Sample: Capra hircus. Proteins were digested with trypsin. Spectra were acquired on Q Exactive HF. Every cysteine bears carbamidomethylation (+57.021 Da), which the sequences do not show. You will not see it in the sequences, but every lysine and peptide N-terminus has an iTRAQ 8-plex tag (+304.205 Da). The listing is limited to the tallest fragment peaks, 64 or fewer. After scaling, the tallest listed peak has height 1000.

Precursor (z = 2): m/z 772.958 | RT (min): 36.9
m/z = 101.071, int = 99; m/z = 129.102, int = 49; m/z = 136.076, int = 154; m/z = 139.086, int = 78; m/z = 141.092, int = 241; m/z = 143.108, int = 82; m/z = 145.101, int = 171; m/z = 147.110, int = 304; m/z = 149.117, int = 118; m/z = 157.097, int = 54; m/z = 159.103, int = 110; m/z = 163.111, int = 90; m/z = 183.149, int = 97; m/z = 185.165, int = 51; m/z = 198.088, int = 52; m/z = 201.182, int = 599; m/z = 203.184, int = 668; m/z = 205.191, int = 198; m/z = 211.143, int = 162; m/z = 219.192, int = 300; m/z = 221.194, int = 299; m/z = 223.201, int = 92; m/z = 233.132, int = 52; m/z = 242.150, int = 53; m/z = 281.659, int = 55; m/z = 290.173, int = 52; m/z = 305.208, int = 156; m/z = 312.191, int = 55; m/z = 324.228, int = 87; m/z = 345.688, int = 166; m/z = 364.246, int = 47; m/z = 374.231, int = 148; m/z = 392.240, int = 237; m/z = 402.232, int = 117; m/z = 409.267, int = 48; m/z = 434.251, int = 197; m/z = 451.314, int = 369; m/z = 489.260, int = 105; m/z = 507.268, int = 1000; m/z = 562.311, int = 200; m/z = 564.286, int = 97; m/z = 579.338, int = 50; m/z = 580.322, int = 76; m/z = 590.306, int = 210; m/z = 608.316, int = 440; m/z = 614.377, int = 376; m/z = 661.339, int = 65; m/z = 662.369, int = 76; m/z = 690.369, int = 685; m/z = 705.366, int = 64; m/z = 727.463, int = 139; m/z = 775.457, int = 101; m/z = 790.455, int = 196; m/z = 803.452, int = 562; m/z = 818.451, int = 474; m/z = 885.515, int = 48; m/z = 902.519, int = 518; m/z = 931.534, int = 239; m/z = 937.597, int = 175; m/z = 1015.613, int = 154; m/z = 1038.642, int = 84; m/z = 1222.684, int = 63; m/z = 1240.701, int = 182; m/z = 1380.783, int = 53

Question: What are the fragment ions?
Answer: {"Y immonium": 136.076, "cleaved tag": 305.208, "int. TPL": 312.191, "int. PLI": 324.228, "a(1)": 364.246, "b(1)": 392.240, "y(1)": 451.314, "b(2)-H2O": 489.260, "b(2)": 507.268, "a(3)": 580.322, "b(3)-H2O": 590.306, "b(3)": 608.316, "y(2)": 614.377, "b(4)": 705.366, "y(3)": 727.463, "a(5)": 790.455, "b(5)": 818.451, "b(6)": 931.534, "y(5)": 937.597, "y(6)": 1038.642}

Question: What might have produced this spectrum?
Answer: {"SDTPLIYK": "99%"}

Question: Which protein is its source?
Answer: Isoleucine--tRNA ligase, cytoplasmic (A0A8C2PM83), residues 438 to 445; number of other genes with the same peptide: 8.